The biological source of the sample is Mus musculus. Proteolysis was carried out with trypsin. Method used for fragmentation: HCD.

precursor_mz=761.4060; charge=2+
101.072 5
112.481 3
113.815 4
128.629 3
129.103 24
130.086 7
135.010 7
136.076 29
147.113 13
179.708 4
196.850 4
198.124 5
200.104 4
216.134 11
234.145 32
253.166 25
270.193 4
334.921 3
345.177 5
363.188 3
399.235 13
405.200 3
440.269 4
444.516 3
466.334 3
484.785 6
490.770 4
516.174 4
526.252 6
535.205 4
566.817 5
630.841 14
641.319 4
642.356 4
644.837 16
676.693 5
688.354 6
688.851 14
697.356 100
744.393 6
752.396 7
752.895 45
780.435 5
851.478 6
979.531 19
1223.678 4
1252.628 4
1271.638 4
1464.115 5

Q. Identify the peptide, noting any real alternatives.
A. LREERLAQYESK, high

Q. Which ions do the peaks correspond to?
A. [(752.895, "precursor-NH3 2+"), (234.145, "y2"), (136.076, "imm(Y)"), (253.166, "b2-NH3"), (129.103, "y1-H2O"), (979.531, "b8-NH3"), (644.837, "b10 2+"), (147.113, "y1"), (399.235, "b3"), (216.134, "y2-H2O"), (130.086, "y1-NH3"), (752.396, "precursor-H2O 2+"), (526.252, "y4"), (851.478, "b7-NH3"), (688.354, "b11 2+"), (780.435, "b6-NH3"), (345.177, "y3-H2O"), (101.072, "imm(Q)"), (270.193, "b2"), (1271.638, "b10-NH3"), (1252.628, "y10"), (200.104, "internal-AQ"), (363.188, "y3")]

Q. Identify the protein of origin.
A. Elongation factor 1-beta (Eef1b, O70251), residues 118 to 129; the same sequence is also encoded elsewhere (other genes: 1).

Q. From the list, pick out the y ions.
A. y1, y2, y3, y4 and y10.

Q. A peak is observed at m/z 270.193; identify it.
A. m/z 270.193 is b2: the first 2 residues (LR), charge 1+.

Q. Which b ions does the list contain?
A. b2, b3, b10 and b11.